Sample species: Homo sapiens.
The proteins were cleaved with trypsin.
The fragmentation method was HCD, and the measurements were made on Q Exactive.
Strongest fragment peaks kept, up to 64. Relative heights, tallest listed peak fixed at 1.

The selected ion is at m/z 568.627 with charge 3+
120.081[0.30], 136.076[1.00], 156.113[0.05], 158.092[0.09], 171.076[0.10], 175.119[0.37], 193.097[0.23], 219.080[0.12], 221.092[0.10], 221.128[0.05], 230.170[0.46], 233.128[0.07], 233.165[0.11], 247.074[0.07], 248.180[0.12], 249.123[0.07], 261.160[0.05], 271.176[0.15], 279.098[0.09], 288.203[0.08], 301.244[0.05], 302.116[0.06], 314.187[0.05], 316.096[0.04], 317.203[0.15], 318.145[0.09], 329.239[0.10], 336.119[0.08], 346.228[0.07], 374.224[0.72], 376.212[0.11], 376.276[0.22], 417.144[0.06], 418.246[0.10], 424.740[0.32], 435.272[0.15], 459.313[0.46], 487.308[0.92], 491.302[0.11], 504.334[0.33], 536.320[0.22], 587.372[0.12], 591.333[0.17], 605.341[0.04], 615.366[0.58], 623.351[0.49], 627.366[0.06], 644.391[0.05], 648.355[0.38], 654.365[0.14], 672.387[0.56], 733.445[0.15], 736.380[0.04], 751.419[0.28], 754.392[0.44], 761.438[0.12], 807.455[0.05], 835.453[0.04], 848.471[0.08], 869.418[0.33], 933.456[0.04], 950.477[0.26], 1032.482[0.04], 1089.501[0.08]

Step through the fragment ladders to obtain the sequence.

Precursor neutral mass is 1702.859 Da (m/z 568.627, charge state 3+).

y ions in order from the C-terminus, measured from water plus a proton (19.018):
y1 175.119: +156.101 = R
y2 288.203: +113.084 = L/I
y3 435.272: +147.069 = F
y4 536.320: +101.048 = T
y5 623.351: +87.031 = S
y6 754.392: +131.041 = M
y7 869.418: +115.026 = D
y8 1032.482: +163.064 = Y
y9 1089.501: +57.019 = G
Mass difference, last y ion to MH+: 614.37 = a gap (residues unknown)

Series: b; read from: N-terminus; start: a proton (1.007):
b1 317.203: +316.196 = S with the terminal +229.16
b2 374.224: +57.021 = G
b3 487.308: +113.084 = L/I
b4 615.366: +128.058 = Q
b5 672.387: +57.021 = G
b6 835.453: +163.066 = Y
b7 950.477: +115.024 = D

Spectrum assigned to [+229.1629]-SGLQGYDMSTFIR (calc. 1702.855 Da). The steps do not tell L from I, so the letters chosen there are not shown by the ladders.

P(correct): 0.99
Matched peaks: y1 (175.119) | y2 (288.203) | y3 (435.272) | y4 (536.320) | y5 (623.351) | y6 (754.392) | y7 (869.418) | y8 (1032.482) | y9 (1089.501) | b1 (317.203) | b2 (374.224) | b3 (487.308) | b4 (615.366) | b5 (672.387) | b6 (835.453) | b7 (950.477) | y1-NH3 (158.092) | y2-NH3 (271.176) | y3-NH3 (418.246) | y5-H2O (605.341) | y6-H2O (736.380) | b7-NH3 (933.456) | a2 (346.228) | a3 (459.313) | a4 (587.372) | a5 (644.391) | a6 (807.455) | int. GY-CO (193.097) | int. MS (219.080) | int. GY (221.092) | int. TF-CO (221.128) | int. FI-CO (233.165) | int. DM (247.074) | int. TF (249.123) | int. FI (261.160) | int. YD (279.098) | int. GYD (336.119) | imm(F) (120.081) | imm(Y) (136.076) | intact tag (230.170)
Likely also present: [+229.1629]-VFDGIPPPYDK[+229.1629] (3+), giving y1 (376.276) | y2 (491.302) | b3 (591.333) | b4 (648.355) | y3 (654.365) | y4 (751.419) | b5 (761.438) | y5 (848.471)